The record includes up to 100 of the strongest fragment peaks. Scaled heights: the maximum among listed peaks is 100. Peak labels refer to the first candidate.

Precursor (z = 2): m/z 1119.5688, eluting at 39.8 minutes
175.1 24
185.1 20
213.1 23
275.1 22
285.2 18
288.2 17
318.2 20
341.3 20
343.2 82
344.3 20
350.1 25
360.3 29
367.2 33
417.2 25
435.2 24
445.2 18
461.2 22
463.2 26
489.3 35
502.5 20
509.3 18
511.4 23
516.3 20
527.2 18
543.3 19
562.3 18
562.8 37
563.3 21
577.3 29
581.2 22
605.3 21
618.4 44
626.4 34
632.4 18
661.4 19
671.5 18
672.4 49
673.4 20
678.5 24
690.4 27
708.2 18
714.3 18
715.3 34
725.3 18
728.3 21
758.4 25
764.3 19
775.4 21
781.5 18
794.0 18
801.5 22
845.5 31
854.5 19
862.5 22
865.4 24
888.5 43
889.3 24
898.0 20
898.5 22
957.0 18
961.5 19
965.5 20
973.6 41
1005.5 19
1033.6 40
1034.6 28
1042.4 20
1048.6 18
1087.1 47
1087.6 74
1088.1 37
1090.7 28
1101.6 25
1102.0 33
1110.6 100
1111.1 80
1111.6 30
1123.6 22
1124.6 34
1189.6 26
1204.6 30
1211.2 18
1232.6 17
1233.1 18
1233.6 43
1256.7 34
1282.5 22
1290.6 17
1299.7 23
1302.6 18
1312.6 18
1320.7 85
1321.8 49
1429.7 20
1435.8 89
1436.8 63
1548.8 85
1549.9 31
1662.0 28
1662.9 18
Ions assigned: 360.3 -> y3 | 489.3 -> y4 | 618.4 -> y5 | 845.5 -> y7 | 1033.6 -> y9 | 1233.6 -> y11 | 1320.7 -> y12 | 1435.8 -> y13 | 1548.8 -> y14 | 1662.0 -> y15 | 888.5 -> y16(2+) | 973.6 -> y18(2+) | 350.1 -> b3 | 463.2 -> b4 | 577.3 -> b5 | 690.4 -> b6 | 1005.5 -> b9 | 285.2 -> y2-H2O | 343.2 -> y3-NH3 | 275.1 -> b2-H2O | 445.2 -> b4-H2O | 672.4 -> b6-H2O | 1101.6 -> b10-NH3 | 435.2 -> a4 | 1110.6 -> prec-H2O(2+) | 1034.6 -> y9 isotope | 1321.8 -> y12 isotope | 1436.8 -> y13 isotope | 1549.9 -> y14 isotope | 1662.9 -> y15 isotope
Rank 1: EYGINLLDSISSTNIEEGRK
Confidence: almost certain, 99%
PTMs: none
Elemental formula: C95H156N26O36
Theoretical neutral mass: 2237.1176 Da
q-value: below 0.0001
Source protein: Succinate--CoA ligase (ADP-forming) (Nmar_1123, A9A4P1)
Protein positions: 14-33
Protein's organism: Nitrosopumilus maritimus
Order taken from the database: E1-Y2, I10-S11, S12-T13, N14-I15, G18-K20

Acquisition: Sampled organism(s): Nitrosopumilus maritimus SCM1. The sample: strain: SCM1; material: whole cells; medium: trace metal clean medium with 1 mM ammonia. Proteolysis was carried out with trypsin. The data come from Orbitrap Fusion. Fragment tolerance: 0.5 m/z.